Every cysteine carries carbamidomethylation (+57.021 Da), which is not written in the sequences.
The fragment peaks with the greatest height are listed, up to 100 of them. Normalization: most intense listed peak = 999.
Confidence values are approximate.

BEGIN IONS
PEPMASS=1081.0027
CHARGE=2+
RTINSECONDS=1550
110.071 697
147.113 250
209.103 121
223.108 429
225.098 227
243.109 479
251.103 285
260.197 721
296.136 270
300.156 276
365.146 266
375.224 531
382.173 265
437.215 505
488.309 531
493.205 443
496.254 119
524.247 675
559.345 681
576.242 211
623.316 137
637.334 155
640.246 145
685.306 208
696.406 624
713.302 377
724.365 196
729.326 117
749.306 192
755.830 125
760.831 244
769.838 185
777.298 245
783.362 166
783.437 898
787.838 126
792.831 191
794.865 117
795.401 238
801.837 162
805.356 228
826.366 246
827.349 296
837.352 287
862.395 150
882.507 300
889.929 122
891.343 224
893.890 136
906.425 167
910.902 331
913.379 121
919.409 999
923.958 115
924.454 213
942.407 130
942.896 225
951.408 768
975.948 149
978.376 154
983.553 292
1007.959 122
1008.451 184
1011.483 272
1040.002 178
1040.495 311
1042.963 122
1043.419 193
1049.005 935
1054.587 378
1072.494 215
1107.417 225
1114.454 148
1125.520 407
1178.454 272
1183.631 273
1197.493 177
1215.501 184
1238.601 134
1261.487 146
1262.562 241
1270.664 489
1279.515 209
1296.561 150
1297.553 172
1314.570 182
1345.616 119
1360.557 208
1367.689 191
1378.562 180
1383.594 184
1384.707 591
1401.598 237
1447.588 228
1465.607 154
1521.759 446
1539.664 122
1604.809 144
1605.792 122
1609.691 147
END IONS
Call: SYNQM[+15.9949]HNSEATVSHALDIK
ID confidence: 99%
Modifications: oxidation on M5; Calculated mass: 2159.9906 Da; Mass error: +0.1 ppm; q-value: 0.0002; Measured neutral mass: 2159.991 Da; Peptide ends: one end was not made by the enzyme; Order not fixed by the main ion series: S1-Y2
Interpreted peaks: 110.071 (imm(H)); 147.113 (y1+); 209.103 (int HA); 223.108 (a2+); 225.098 (int SH); 243.109 (int NQ); 251.103 (b2+); 260.197 (y2+); 296.136 (int SHA); 300.156 (int ALD); 365.146 (b3+); 375.224 (y3+); 437.215 (int HALD); 488.309 (y4+); 493.205 (b4+); 559.345 (y5+); 576.242 (b5-CH4SO+); 640.246 (b5+); 696.406 (y6+); 713.302 (b6-CH4SO+); 749.306 (a6+); 777.298 (b6+); 783.437 (y7+); 792.831 (b14-H2O++); 801.837 (b14++); 827.349 (b7-CH4SO+); 837.352 (b15++); 882.507 (y8+); 889.929 (y16-H2O++); 891.343 (b7+); 893.890 (b16++); 942.407 (b17-H2O++); 942.896 (b17-NH3++); 951.408 (b17++); 978.376 (b8+); 983.553 (y9+); 1007.959 (b18++); 1043.419 (b9-CH4SO+); 1049.005 (precursor-CH4SO++); 1054.587 (y10+); 1072.494 (precursor-NH3++); 1107.417 (b9+); 1114.454 (b10-CH4SO+); 1178.454 (b10+); 1183.631 (y11+); 1215.501 (b11-CH4SO+); 1261.487 (b11-H2O+); 1270.664 (y12+); 1314.570 (b12-CH4SO+); 1360.557 (b12-H2O+); 1367.689 (y13-NH3+); 1378.562 (b12+); 1384.707 (y13+); 1401.598 (b13-CH4SO+); 1447.588 (b13-H2O+); 1465.607 (b13+); 1521.759 (y14+); 1604.809 (y15-CH4SO+); 1609.691 (b15-CH4SO+)

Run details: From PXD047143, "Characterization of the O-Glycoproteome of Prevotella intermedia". Species of origin: Prevotella intermedia ATCC 25611 = DSM 20706. Recorded for this sample: strain: ATCC 25611. For digestion, trypsin was used. The peptides were measured on Orbitrap Fusion Lumos.